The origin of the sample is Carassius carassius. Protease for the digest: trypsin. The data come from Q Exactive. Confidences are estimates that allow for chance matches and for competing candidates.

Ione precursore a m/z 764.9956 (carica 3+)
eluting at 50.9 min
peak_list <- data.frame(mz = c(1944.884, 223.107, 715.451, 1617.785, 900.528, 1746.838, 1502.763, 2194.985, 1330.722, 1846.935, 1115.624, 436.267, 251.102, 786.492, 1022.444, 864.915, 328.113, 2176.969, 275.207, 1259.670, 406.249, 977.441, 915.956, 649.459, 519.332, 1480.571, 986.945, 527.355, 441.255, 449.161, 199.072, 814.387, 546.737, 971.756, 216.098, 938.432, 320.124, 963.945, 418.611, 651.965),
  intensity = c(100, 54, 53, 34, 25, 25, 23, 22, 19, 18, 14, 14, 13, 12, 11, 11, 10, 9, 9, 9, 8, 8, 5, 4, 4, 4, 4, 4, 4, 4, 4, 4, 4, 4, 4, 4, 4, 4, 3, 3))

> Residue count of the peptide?
Its length is 21 residues.

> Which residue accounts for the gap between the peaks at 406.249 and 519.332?
Observed 113.083, residue mass 113.084, matched to leucine or isoleucine (L/I).

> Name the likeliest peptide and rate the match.
SYS[Phospho]EEDGDAGSSQNAPVLMKK (95%)

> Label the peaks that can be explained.
275.207 [y2 +KK], 406.249 [y3 +M], 519.332 [y4 +L], 715.451 [y6 +PV], 786.492 [y7 +A], 900.528 [y8 +N], 1115.624 [y10 +SQ], 1259.670 [y12 +GS], 1330.722 [y13 +A], 1502.763 [y15 +GD], 1617.785 [y16 +D], 1746.838 [y17 +E], 938.432 [y18(2+) +E], 251.102 [b2 +SY], 864.915 [y17-H2O(2+)], 1944.884 [y19-H3PO4], 320.124 [b3-H3PO4], 449.161 [b4-H3PO4], 223.107 [a2], 216.098 [int SQ], 441.255 [int PVLM]